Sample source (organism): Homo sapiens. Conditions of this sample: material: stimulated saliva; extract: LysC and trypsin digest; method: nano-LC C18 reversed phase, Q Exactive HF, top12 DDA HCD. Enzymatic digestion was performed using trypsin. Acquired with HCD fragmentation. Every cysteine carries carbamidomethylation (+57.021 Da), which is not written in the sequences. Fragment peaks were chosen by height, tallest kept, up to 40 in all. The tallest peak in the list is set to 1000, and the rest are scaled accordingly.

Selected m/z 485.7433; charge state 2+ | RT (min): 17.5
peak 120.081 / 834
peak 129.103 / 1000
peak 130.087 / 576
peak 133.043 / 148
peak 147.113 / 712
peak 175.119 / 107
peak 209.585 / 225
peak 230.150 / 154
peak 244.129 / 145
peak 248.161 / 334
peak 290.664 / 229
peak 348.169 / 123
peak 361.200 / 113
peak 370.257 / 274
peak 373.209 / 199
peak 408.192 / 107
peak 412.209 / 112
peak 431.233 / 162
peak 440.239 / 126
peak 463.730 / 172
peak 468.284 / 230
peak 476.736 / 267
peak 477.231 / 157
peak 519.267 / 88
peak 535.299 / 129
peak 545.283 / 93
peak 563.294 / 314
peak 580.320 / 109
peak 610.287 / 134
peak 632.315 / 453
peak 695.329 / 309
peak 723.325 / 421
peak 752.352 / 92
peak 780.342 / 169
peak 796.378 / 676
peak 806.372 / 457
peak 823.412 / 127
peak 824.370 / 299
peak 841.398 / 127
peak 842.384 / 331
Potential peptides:
* FGRTTCTK (near certain, 99%)
Elemental formula: C40H67N13O13S; Matched intensity: 65%; From protein: Cystatin-D (CST5, P28325); Residues: 90-97; Organism: Homo sapiens; Residues the ladder does not order: G2-R3
Fragment assignments: y1-H2O 129.103, imm F 120.081, y1 147.113, a7 796.378, y1-NH3 130.087, b6 723.325, y2 248.161, b5 563.294, a6 695.329, b7 824.370, parent-H2O²⁺ 476.736, parent-NH3²⁺ 477.231, y2-H2O 230.150, imm C(cam) 133.043, y5 610.287, a5 535.299, y7 823.412, b3 361.200, y7²⁺ 412.209, y3 408.192, b5-H2O 545.283